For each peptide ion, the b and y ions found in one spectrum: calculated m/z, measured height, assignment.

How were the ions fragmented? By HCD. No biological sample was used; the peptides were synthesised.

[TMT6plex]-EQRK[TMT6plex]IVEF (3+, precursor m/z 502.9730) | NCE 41
166.086 ... 515 y1
295.129 ... 30 y2
322.190 ... 303 b3^2
359.213 ... 999 b1
487.271 ... 424 b2
500.819 ... 91 b4^2
510.824 ... 30 y6^2
557.361 ... 151 b5^2
574.853 ... 545 y7^2
606.895 ... 30 b6^2
643.372 ... 424 b3
864.539 ... 91 y5

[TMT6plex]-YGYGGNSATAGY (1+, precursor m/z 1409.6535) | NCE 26
393.234 ... 160 b1
450.255 ... 110 b2
613.318 ... 320 b3
670.340 ... 190 b4
727.361 ... 130 b5
797.342 ... 30 y9
841.404 ... 340 b6
928.436 ... 430 b7
960.406 ... 40 y10
999.473 ... 709 b8
1017.427 ... 200 y11
1100.521 ... 869 b9
1171.558 ... 999 b10
1228.580 ... 470 b11

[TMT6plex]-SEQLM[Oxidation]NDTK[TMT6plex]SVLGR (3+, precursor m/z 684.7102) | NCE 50
175.119 ... 559 y1
232.140 ... 180 y2
317.202 ... 410 b1
345.224 ... 170 y3
444.293 ... 180 y4
444.795 ... 300 y6^2
446.245 ... 929 b2
495.319 ... 180 y7^2
531.325 ... 180 y5
574.303 ... 999 b3
609.854 ... 20 y9^2
687.387 ... 300 b4
888.583 ... 20 y6
989.630 ... 90 y7
1218.700 ... 30 y9

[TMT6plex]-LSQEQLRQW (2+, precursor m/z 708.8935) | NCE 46
205.097 ... 120 y1
333.156 ... 50 y2
343.254 ... 679 b1
430.286 ... 659 b2
489.257 ... 120 y3
542.819 ... 70 b7^2
558.345 ... 869 b3
602.341 ... 110 y4
687.387 ... 999 b4
730.399 ... 190 y5
815.446 ... 559 b5
859.442 ... 70 y6
928.530 ... 150 b6
987.501 ... 40 y7

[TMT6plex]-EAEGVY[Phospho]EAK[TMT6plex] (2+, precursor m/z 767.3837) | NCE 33
359.213 ... 759 b1
376.276 ... 999 y1
430.250 ... 410 b2
447.313 ... 490 y2
559.292 ... 869 b3
576.355 ... 140 y3
616.314 ... 250 b4
715.382 ... 280 b5
819.385 ... 250 y4
958.412 ... 130 b6
975.475 ... 839 y6
1087.455 ... 240 b7
1104.518 ... 140 y7
1158.492 ... 210 b8
1175.555 ... 260 y8

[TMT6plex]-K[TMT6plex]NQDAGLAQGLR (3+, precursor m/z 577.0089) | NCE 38
175.119 ... 400 y1
288.203 ... 20 y2
294.218 ... 90 b1^2
329.206 ... 10 y6^2
345.224 ... 60 y3
351.239 ... 90 b2^2
415.268 ... 130 b3^2
472.782 ... 999 b4^2
473.283 ... 430 y4
508.300 ... 100 b5^2
536.811 ... 480 b6^2
544.320 ... 150 y5
587.428 ... 30 b1
593.353 ... 470 b7^2
628.872 ... 350 b8^2
657.404 ... 40 y6
692.901 ... 180 b9^2
701.471 ... 10 b2
714.426 ... 160 y7
721.412 ... 210 b10^2
777.954 ... 160 b11^2
785.463 ... 569 y8
900.490 ... 110 y9
944.557 ... 20 b4
1028.548 ... 40 y10
1072.615 ... 20 b6
1142.591 ... 80 y11
1256.736 ... 20 b8

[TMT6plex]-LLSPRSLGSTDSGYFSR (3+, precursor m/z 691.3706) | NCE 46
175.119 ... 999 y1
262.151 ... 140 y2
343.254 ... 719 b1
398.766 ... 110 b5^2
409.219 ... 80 y3
456.338 ... 500 b2
527.335 ... 50 b8^2
543.370 ... 639 b3
570.851 ... 60 b9^2
572.283 ... 40 y4
629.304 ... 120 y5
678.888 ... 310 b11^2
716.336 ... 609 y6
722.404 ... 80 b12^2
750.915 ... 90 b13^2
831.363 ... 100 y7
1019.443 ... 60 y9
1076.464 ... 160 y10
1276.580 ... 90 y12

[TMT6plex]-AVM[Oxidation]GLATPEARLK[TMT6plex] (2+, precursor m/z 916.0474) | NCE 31
301.207 ... 599 b1
376.276 ... 519 y1
400.276 ... 809 b2
489.360 ... 170 y2
547.311 ... 110 b3
671.871 ... 160 b11^2
716.498 ... 999 y4
717.417 ... 220 b5
765.947 ... 210 y12^2
788.454 ... 400 b6
889.501 ... 380 b7
942.593 ... 779 y6
1043.641 ... 380 y7
1114.678 ... 509 y8
1115.597 ... 410 b9
1284.784 ... 470 y10
1431.819 ... 280 y11
1530.888 ... 140 y12

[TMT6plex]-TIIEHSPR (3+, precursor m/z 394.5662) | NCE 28
175.119 ... 120 y1
248.635 ... 629 y4^2
272.172 ... 240 y2
313.156 ... 100 y5^2
331.218 ... 140 b1
359.204 ... 769 y3
369.698 ... 50 y6^2
412.247 ... 320 b5^2
426.240 ... 20 y7^2
444.302 ... 999 b2
455.763 ... 100 b6^2
496.263 ... 619 y4
504.290 ... 30 b7^2
557.386 ... 509 b3
625.305 ... 260 y5
686.429 ... 480 b4
738.389 ... 20 y6

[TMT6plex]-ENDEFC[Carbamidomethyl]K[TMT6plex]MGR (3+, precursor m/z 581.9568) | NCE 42
175.119 ... 500 y1
232.140 ... 170 y2
359.213 ... 290 b1
360.723 ... 60 y4^2
363.181 ... 200 y3
440.738 ... 70 y5^2
473.256 ... 230 b2
514.273 ... 240 y6^2
578.794 ... 470 y7^2
588.283 ... 999 b3
636.307 ... 40 y8^2
691.345 ... 150 b7^2
693.329 ... 140 y9^2
717.325 ... 470 b4
720.439 ... 30 y4
756.865 ... 20 b8^2
785.376 ... 110 b9^2
864.394 ... 120 b5
880.469 ... 50 y5
1024.424 ... 50 b6
1027.538 ... 20 y6
1385.650 ... 20 y9

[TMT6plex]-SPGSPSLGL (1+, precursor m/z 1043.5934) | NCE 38
132.102 ... 10 y1
189.123 ... 60 y2
302.207 ... 80 y3
317.202 ... 999 b1
389.239 ... 30 y4
414.255 ... 30 b2
471.276 ... 300 b3
486.292 ... 250 y5
558.308 ... 509 b4
573.324 ... 30 y6
655.361 ... 20 b5
727.398 ... 150 y8
742.393 ... 180 b6
855.477 ... 50 b7
912.499 ... 40 b8

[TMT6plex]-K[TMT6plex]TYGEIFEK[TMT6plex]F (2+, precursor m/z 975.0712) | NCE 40
519.305 ... 240 b5^2
523.344 ... 729 y2
575.847 ... 110 b6^2
587.428 ... 999 b1
649.381 ... 50 b7^2
652.387 ... 340 y3
688.476 ... 300 b2
799.455 ... 310 y4
851.539 ... 200 b3
892.532 ... 50 b9^2
908.561 ... 200 b4
912.539 ... 170 y5
1037.603 ... 819 b5
1041.582 ... 50 y6
1098.603 ... 150 y7
1150.687 ... 210 b6
1261.667 ... 110 y8
1297.756 ... 160 b7
1362.714 ... 120 y9
1426.798 ... 170 b8

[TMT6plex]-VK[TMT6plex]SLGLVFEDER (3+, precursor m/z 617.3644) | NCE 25
175.119 ... 80 y1
304.162 ... 779 y2
329.239 ... 10 b1
343.752 ... 20 b2^2
387.268 ... 20 b3^2
419.188 ... 30 y3
443.810 ... 60 b4^2
472.321 ... 30 b5^2
528.863 ... 70 b6^2
578.397 ... 110 b7^2
651.931 ... 40 b8^2
695.299 ... 20 y5
716.452 ... 60 b9^2
761.427 ... 20 y11^2
773.966 ... 999 b10^2
794.368 ... 20 y6
838.487 ... 50 b11^2
964.473 ... 30 y8